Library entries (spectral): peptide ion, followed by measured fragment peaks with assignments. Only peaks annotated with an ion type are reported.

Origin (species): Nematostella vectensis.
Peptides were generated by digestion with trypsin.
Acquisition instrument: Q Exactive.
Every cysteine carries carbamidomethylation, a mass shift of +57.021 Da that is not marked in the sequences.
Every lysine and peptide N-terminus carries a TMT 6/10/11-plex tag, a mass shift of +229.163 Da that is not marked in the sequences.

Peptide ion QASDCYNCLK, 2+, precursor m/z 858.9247
133.04 Th, 0.044 [imm(C(cam))] / 136.08 Th, 0.049 [imm(Y)] / 230.17 Th, 1.000 [cleaved tag] /
330.23 Th, 0.200 [a1] / 358.23 Th, 0.432 [b1] / 376.27 Th, 0.376 [y1] /
401.27 Th, 0.059 [a2] / 429.26 Th, 0.182 [b2] / 488.30 Th, 0.029 [a3] /
489.36 Th, 0.143 [y2] / 516.30 Th, 0.094 [b3] / 613.31 Th, 0.019 [b4-H2O] /
631.32 Th, 0.379 [b4] / 649.39 Th, 0.141 [y3] / 746.41 Th, 0.028 [y4-NH3] /
763.36 Th, 0.051 [a5] / 763.43 Th, 0.162 [y4] / 791.35 Th, 0.139 [b5] /
849.92 Th, 0.090 [precursor-H2O 2+] / 850.41 Th, 0.212 [precursor-NH3 2+] / 926.50 Th, 0.070 [y5] /
954.42 Th, 0.093 [b6] / 1040.46 Th, 0.031 [a7] / 1068.45 Th, 0.132 [b7] /
1086.52 Th, 0.244 [y6] / 1200.49 Th, 0.082 [a8] / 1201.55 Th, 0.072 [y7] /
1228.49 Th, 0.133 [b8] / 1288.58 Th, 0.135 [y8] / 1313.58 Th, 0.026 [a9] /
1341.57 Th, 0.080 [b9] / 1359.61 Th, 0.218 [y9]
Estimated confidence: confident, 99%